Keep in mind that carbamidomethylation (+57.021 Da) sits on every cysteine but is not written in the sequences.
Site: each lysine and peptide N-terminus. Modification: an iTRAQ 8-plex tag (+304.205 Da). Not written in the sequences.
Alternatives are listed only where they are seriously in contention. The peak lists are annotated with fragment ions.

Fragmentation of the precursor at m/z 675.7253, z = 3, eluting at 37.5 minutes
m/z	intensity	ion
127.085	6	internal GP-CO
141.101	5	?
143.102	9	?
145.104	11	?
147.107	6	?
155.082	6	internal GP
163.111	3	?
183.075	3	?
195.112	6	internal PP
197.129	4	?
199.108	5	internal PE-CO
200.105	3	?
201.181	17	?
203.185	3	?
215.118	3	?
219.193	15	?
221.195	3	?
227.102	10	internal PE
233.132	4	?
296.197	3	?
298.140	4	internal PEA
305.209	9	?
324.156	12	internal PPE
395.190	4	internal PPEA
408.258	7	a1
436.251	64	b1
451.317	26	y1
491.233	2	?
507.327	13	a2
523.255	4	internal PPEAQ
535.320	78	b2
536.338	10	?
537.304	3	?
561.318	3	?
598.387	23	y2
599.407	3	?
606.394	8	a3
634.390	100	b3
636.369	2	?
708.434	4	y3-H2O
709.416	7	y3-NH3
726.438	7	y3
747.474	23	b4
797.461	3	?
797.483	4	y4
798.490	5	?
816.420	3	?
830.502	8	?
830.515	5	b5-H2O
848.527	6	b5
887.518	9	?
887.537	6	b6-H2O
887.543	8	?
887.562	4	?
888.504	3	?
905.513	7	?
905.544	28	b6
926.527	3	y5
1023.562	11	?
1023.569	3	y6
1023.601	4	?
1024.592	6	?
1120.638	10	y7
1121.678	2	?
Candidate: MVVITGPPEAQFK
ID confidence: 99%
Other candidates: none found
Modified residues: only the fixed ones | Formula: C79[13C]14H153N21[15N]2O24S | Calculated monoisotopic mass: 2024.1590 Da | Share of listed intensity explained: 71% | Protein's organism: Mus musculus

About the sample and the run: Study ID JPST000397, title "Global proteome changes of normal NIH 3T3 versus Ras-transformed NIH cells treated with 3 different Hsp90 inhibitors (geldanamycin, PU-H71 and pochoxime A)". The specimen is from Mus musculus. Conditions of this sample: material: cultured fibroblast cells; time: 24 h treatment; medium: DMEM with 10% fetal bovine serum; mixed in run: normal NIH-3T3 and Ras-transformed NIH-3T3 cells treated with vehicle (DMSO), geldanamycin, PU-H71 or pochoxime A. Digestion protease: trypsin. Instrument = TripleTOF 5600.